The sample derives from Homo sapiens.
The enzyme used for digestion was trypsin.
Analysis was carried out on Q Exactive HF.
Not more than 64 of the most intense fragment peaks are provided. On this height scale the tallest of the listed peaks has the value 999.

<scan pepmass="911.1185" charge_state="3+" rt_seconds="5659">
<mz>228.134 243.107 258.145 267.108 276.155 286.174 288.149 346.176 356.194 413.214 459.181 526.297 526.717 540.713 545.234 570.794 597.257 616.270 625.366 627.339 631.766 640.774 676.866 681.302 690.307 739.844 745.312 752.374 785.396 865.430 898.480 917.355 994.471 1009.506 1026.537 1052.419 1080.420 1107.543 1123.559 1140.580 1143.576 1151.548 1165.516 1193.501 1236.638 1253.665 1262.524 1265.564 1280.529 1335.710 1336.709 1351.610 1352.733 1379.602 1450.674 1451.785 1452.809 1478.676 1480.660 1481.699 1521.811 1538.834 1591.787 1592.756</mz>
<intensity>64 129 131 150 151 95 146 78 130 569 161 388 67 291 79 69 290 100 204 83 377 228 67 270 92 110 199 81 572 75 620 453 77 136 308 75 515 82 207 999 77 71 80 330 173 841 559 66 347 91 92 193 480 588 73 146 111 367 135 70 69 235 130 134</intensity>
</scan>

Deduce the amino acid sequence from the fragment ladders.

With a charge of 3+, the precursor at m/z 911.1185 amounts to 2730.334 Da as a neutral molecule.

y series (read from the C-terminus; start 19.018, water plus a proton):
y2 276.155: +257.137 = maybe E + K, or R + T; order not shown
y3 413.214: +137.059 = H
y4 526.297: +113.083 = L/I
y5 625.366: +99.069 = V
y6 785.396: +160.030 = C(+57.02)
y7 898.480: +113.084 = L/I
y8 1026.537: +128.057 = Q
y9 1140.580: +114.043 = N
y10 1253.665: +113.085 = L/I
y11 1352.733: +99.068 = V
y13 1538.834: +186.101 = maybe S + V; order not shown
How far from the last y ion to MH+? 1192.51 = an unread stretch

The b-ion series, read from the N-terminus, with a start of 1.007 (one proton):
b2 288.149: +287.142 = maybe M + R, or T + W; order not shown
b4 545.234: +257.085 = maybe C(+57.02) + P, or E + Q; order not shown
b5 616.270: +71.036 = A
b6 745.312: +129.042 = E
b7 917.355: +172.043 = D(+57.02)
b8 1080.420: +163.065 = Y
b9 1193.501: +113.081 = L/I
b10 1280.529: +87.028 = S
b11 1379.602: +99.073 = V
b12 1478.676: +99.074 = V

The steps fix [287.142 Da][257.085 Da]AED(+57.02)YLSVVLNQLC(+57.02)VLH[257.137 Da], where a mass stands for residues that they leave open. L = Leu or Ile.

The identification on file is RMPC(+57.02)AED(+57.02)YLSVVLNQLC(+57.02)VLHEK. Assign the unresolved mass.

- RM: calculated 287.142, observed 287.142
- PC(+57.02): calculated 257.083, observed 257.085
- EK: calculated 257.138, observed 257.137
Its calculated mass is 2730.329 Da, and the precursor gives 2730.334.

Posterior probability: 90%
Assigned peaks:
mz,ion
276.155,y2
413.214,y3
526.297,y4
625.366,y5
785.396,y6
898.480,y7
1026.537,y8
1140.580,y9
570.794,y9++
1253.665,y10
627.339,y10++
1352.733,y11
676.866,y11++
1538.834,y13
288.149,b2
545.234,b4
616.270,b5
745.312,b6
917.355,b7
459.181,b7++
1080.420,b8
540.713,b8++
1193.501,b9
597.257,b9++
1280.529,b10
640.774,b10++
1379.602,b11
690.307,b11++
1478.676,b12
739.844,b12++
258.145,y2-H2O
1009.506,y8-NH3
1123.559,y9-NH3
1236.638,y10-NH3
1335.710,y11-NH3
1521.811,y13-NH3
1262.524,b10-H2O
631.766,b10-H2O++
681.302,b11-H2O++
1151.548,b19-NH3++
1165.516,a9
1351.610,a11
1450.674,a12
228.134,int LN
243.107,int NQ
267.108,int HE
286.174,int SVV
356.194,int LNQ
1336.709,y11-NH3 isotope